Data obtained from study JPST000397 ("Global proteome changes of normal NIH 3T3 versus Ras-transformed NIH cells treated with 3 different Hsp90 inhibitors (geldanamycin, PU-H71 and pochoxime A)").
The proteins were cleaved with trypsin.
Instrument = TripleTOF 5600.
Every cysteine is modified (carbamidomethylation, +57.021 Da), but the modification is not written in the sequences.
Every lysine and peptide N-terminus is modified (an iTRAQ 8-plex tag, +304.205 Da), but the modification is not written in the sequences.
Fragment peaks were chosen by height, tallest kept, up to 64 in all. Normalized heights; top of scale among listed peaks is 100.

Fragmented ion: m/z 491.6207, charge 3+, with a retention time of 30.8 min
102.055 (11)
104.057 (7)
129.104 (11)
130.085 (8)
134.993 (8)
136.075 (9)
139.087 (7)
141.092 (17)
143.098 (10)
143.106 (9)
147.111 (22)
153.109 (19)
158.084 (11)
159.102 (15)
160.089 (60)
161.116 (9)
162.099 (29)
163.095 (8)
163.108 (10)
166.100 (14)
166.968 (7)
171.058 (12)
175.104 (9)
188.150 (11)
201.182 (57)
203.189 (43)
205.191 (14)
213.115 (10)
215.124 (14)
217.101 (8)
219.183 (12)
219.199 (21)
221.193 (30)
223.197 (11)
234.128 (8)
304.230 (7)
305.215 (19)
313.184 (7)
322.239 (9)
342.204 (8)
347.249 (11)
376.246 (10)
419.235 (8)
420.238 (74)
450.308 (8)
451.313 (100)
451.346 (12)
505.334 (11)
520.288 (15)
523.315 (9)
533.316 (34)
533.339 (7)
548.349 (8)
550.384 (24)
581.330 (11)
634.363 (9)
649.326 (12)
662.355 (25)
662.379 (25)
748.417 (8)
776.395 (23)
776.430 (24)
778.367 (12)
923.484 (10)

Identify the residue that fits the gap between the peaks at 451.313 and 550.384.
The gap amounts to 99.071; the matching residue is valine (V) at residue mass 99.068.

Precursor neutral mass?
Take the m/z, subtract 1.00728, multiply what remains by 3, and you get 1471.840 Da.

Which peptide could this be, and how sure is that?
  DLENFVK, probability 0.99

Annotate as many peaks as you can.
102.055 imm. E | 420.238 b_1 | 451.313 y_1 | 505.334 a_2 | 533.316 b_2 | 550.384 y_2 | 634.363 a_3 | 662.355 b_3 | 776.395 b_4 | 923.484 b_5

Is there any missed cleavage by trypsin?
None present.

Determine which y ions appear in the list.
y1 and y2.

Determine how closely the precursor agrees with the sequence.
Calc. m/z 491.6238, error -6.3 ppm.